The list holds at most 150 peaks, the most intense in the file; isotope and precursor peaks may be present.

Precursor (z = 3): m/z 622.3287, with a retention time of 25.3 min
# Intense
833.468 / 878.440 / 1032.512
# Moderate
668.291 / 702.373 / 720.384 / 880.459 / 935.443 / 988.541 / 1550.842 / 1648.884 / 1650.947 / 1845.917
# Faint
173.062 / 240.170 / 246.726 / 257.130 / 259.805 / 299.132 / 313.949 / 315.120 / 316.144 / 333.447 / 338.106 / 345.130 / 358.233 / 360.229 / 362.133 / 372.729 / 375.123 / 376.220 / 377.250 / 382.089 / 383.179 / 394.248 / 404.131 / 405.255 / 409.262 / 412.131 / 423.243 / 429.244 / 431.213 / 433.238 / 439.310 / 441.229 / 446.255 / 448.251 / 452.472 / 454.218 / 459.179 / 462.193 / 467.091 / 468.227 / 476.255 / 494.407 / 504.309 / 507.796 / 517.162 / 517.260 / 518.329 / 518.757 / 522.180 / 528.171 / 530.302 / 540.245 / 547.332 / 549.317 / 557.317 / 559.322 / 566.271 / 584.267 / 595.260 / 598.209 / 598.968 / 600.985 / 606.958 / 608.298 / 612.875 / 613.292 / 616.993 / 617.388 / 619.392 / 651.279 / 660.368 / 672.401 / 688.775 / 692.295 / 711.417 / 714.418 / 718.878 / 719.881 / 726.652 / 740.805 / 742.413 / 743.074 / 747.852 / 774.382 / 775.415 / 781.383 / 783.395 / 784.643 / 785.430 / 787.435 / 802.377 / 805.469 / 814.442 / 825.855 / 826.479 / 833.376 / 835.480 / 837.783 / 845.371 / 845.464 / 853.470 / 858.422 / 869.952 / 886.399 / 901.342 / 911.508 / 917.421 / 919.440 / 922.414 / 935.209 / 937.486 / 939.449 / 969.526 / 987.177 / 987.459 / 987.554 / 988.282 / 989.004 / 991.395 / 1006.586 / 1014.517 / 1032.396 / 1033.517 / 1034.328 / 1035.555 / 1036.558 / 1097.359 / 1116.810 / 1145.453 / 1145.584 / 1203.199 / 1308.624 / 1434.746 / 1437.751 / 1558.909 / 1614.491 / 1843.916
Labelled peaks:
* 540.25 = y4
* 668.29 = y5
* 781.38 = y6
* 878.44 = y7
* 935.44 = y8
* 468.23 = y8^2+
* 1032.51 = y9
* 1145.58 = y10
* 718.88 = y12^2+
* 775.42 = y13^2+
* 1648.88 = y14
* 316.14 = b3
* 557.32 = b5
* 720.38 = b6
* 833.47 = b7
* 987.55 = b9
* 651.28 = y5-17
* 431.21 = y7-17^2+
* 1014.52 = y9-18
* 702.37 = b6-18
* 969.53 = b9-18
* 805.47 = a7
* 504.31 = int. VIKY
* 518.33 = int. IKYL
* 608.30 = int. PGPLQD
* 1033.52 = y9 13C
Candidates, best first:
- DTVIKYLPGPLQDMFK, probability 50%
- DTVLKYLPGPLQDMFK, probability 50%
Mass alone cannot separate the I and L versions.
Measured neutral mass: 1863.964 Da

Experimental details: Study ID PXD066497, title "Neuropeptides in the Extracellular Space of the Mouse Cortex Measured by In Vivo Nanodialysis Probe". Species of origin: Mus musculus. Enzyme field: none; sample not digested. Instrument | timsTOF Pro.